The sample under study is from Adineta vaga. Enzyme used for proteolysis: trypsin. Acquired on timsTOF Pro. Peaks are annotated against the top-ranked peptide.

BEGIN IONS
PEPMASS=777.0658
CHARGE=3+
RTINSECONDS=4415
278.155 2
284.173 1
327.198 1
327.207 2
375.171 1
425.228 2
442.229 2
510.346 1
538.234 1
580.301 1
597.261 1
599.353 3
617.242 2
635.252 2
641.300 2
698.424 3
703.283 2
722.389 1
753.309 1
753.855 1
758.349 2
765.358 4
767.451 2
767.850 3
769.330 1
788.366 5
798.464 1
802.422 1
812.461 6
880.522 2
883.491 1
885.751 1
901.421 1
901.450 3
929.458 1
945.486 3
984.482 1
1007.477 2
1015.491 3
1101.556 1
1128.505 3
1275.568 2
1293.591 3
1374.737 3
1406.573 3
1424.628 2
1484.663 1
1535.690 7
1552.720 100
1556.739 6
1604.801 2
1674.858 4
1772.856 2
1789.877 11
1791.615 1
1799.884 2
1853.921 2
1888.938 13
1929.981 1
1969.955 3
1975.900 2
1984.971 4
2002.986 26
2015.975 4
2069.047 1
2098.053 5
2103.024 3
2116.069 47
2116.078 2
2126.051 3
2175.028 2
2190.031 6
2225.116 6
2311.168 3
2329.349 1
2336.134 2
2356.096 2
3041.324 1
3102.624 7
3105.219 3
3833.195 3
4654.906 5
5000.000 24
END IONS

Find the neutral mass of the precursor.
Computed: 2328.176 Da. Method: (m/z − 1.00728) × 3.

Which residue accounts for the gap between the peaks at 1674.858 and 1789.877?
For a gap of 115.019, the match is aspartate (D), with residue mass 115.027.

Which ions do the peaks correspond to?
284.17 y2+ | 327.21 b3+ | 442.23 internal-LNVD | 510.35 y4+ | 538.23 b10-NH3++ | 767.45 y6+ | 802.42 y13++ | 880.52 y7+ | 901.42 b16-H2O++ | 1374.74 y11+ | 1674.86 y14+ | 1772.86 y15-NH3+ | 1789.88 y15+ | 1888.94 y16+ | 1984.97 y17-H2O+ | 2002.99 y17+ | 2098.05 y18-H2O+ | 2116.07 y18+

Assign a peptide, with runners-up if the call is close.
NVLNVDANDHDELLEQLLHK
Match confidence: 99%
Likely co-fragmented peptide: KMDYNLFSEFMK [z=2] - 278.16 y2+ | 375.17 b3+ | 641.30 y5+ | 765.36 b6+ | 788.37 y6+ | 901.45 y7+ | 1015.49 y8+ | 1128.51 b9+ | 1293.59 y10+ | 1424.63 y11+